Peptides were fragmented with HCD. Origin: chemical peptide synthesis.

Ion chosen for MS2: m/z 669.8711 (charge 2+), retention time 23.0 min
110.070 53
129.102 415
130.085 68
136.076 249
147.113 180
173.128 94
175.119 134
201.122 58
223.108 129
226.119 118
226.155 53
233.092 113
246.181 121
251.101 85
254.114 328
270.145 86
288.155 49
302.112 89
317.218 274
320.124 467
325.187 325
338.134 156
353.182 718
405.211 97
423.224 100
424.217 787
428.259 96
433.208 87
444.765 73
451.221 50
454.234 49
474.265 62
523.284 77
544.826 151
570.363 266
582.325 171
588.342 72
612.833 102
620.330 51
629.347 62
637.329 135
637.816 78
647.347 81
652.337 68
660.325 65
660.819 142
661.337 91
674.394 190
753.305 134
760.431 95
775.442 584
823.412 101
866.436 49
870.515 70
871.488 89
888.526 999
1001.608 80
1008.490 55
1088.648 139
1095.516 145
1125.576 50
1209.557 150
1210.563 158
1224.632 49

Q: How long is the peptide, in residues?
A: It has 12 residues.

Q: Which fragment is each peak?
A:
mz,ion
129.10,y1-H2O
130.09,y1-NH3
136.08,Y immonium
147.11,y1
201.12,y2-NH3
223.11,a2
233.09,b2-H2O
251.10,b2
270.15,int. SSI-H2O
288.16,int. SSI
317.22,y3
320.12,b3-H2O
338.13,b3
423.22,a4
433.21,b4-H2O
444.77,y8²⁺
451.22,b4
544.83,y10²⁺
588.34,y11²⁺
647.35,b6-H2O
674.39,y6
775.44,y7
866.44,b8
870.52,y8-H2O
871.49,y8-NH3
888.53,y8
1001.61,y9
1088.65,y10

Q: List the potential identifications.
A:
1. YSSILTSNRVAK, 0.99

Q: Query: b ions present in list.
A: b2, b3, b4 and b8.

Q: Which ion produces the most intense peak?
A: Ion: y8. m/z: 888.526. Corresponds to the last 8 residues (LTSNRVAK), charge 1+.

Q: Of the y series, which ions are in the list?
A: y1, y3, y6, y7, y8, y9, y10 and y11.